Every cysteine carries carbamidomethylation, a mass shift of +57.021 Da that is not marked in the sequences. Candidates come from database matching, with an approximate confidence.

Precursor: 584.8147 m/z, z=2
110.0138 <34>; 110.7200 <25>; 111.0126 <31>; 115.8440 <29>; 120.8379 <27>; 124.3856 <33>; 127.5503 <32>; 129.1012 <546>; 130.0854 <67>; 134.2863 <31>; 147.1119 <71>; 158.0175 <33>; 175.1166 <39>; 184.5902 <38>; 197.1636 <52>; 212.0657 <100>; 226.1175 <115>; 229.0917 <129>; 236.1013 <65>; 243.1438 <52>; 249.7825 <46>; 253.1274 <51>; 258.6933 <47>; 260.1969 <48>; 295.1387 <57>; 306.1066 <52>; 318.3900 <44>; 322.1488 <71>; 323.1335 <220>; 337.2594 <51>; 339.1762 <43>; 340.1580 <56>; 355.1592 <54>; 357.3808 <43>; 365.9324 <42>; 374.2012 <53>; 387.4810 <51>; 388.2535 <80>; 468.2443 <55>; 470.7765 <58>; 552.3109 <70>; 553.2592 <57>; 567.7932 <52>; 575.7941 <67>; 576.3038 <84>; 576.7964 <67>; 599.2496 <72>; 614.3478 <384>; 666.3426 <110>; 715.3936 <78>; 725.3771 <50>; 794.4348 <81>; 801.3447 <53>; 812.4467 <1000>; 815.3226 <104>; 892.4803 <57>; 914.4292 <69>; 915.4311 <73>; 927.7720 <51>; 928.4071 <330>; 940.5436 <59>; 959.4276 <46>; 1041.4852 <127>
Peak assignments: 147.1119 y1, 260.1969 y2, 388.2535 y3, 614.3478 y5, 715.3936 y6, 812.4467 y7, 940.5436 y8, 470.7765 y8^2, 229.0917 b2, 129.1012 y1-H2O, 130.0854 y1-NH3, 794.4348 y7-H2O, 212.0657 b2-NH3, 339.1762 b3-H2O, 340.1580 b3-NH3, 576.3038 p-NH3^2, 355.1592 PEQ internal, 468.2443 PEQL internal, 553.2592 PTPEQ internal, 666.3426 PTPEQL internal
Assignment: NNKPTPEQLK (prob. 99%)
Modified residues: none; Molecular formula: C50H85N15O17; Theoretical neutral mass: 1167.6248 Da; Mass error: -8.5 ppm; Matched intensity: 53%; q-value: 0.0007; Source protein: Uncharacterized conserved protein UCP016719 (Fjoh_4806, A5FAG3); Location: 104-113; Protein's organism: Flavobacterium johnsoniae; Order not fixed by the main ion series: P6-E7

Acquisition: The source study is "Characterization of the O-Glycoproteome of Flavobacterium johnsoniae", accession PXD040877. Species of origin: Flavobacterium johnsoniae UW101. Sample details: strain: UW101; material: soluble fraction; extract: SDS-PAGE gel bands, trypsin digest. The peptides result from digestion with trypsin. Acquired on Orbitrap Fusion Lumos.